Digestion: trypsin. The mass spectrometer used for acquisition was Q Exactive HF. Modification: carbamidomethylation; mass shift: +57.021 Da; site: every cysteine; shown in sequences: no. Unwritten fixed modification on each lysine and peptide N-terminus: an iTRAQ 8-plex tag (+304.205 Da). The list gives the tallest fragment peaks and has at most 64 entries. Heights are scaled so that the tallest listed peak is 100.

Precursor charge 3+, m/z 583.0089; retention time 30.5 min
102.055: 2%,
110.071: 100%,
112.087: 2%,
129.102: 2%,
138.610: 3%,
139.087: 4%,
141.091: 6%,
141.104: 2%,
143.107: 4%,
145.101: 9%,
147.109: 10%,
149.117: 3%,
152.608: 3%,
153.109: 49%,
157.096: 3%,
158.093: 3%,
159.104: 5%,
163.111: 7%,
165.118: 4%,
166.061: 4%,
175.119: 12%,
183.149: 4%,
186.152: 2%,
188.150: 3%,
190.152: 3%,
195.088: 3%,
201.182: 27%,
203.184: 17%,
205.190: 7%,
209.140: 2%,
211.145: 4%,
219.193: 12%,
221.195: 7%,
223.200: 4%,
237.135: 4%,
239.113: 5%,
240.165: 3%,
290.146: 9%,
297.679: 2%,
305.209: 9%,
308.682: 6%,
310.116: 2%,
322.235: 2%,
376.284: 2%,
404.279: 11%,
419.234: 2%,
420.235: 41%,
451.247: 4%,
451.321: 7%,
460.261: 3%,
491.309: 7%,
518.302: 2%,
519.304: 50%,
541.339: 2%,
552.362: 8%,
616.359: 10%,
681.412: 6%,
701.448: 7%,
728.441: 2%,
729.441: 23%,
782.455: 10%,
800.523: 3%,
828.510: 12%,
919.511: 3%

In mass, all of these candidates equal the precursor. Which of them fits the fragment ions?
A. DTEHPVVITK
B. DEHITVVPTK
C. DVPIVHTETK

Result: C, DVPIVHTETK. Totals of matched b and y ions: 3 for A, 3 for B and 11 for C.

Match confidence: confident, 99%
Matched peaks: y1 451.321, y2 552.362, y3 681.412, y4 782.455, y5 919.511, y5++ 460.261, b1 420.235, b2 519.304, b3 616.359, b4 729.441, b5 828.510, y5-H2O++ 451.247, a2 491.309, a4 701.448, int PI-CO 183.149, int VH-CO 209.140, int PI 211.145, int VH 237.135, int HT 239.113, immonium E 102.055, immonium H 110.071, intact tag 305.209